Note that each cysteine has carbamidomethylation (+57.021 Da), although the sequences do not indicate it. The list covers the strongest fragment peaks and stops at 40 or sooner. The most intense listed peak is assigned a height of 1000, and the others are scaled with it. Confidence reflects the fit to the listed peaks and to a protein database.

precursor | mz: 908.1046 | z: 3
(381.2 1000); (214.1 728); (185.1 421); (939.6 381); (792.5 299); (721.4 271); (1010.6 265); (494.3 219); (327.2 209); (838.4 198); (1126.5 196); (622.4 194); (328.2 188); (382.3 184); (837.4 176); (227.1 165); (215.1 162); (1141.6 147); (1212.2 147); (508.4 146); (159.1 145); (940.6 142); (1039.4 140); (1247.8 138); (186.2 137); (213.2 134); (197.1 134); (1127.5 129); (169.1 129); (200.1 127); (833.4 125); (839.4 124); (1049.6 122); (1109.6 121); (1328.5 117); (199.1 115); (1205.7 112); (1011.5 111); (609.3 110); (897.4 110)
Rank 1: unknown
Observed mass: 2721.292 Da

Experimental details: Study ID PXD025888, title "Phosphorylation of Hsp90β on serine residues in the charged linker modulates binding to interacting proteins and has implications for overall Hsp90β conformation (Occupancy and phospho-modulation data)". The sample under study is from Homo sapiens. Hsp90β immunopurified, SDS-PAGE, trypsin/LysC digestion, SILAC heavy reference mixed 1:1; or miST digestion with TiO2 phosphopeptide enrichment. Orbitrap Fusion, nanoLC C18, PRM or DDA. Spectra from Orbitrap Fusion. Low-resolution MS/MS; allow 0.5 m/z on fragment masses.